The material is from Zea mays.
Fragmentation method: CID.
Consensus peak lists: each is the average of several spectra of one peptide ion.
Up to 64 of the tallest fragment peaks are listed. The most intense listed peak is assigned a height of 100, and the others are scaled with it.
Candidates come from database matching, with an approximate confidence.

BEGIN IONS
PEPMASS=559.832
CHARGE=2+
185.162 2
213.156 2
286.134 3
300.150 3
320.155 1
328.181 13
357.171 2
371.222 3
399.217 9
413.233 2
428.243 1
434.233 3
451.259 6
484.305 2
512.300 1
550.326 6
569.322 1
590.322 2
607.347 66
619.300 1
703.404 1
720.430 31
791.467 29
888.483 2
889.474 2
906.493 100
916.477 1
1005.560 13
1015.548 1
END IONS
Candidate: LVDAIGVYIR, probability 99%
Modifications: none
Calculated monoisotopic mass: 1117.6495 Da
Share of listed intensity explained: 97%
Order taken from the database: Y8-R10
Annotation: y3 = 451.259, y4 = 550.326, y5 = 607.347, y6 = 720.430, y7 = 791.467, y8 = 906.493, y9 = 1005.560, b2 = 213.156, b3 = 328.181, b4 = 399.217, b5 = 512.300, b6 = 569.322, y3-17 = 434.233, y5-17 = 590.322, y6-17 = 703.404, y8-18 = 888.483, a2 = 185.162, a4 = 371.222, a5 = 484.305, int. VDA = 286.134, int. DAI = 300.150, int. GVY = 320.155, int. DAIG = 357.171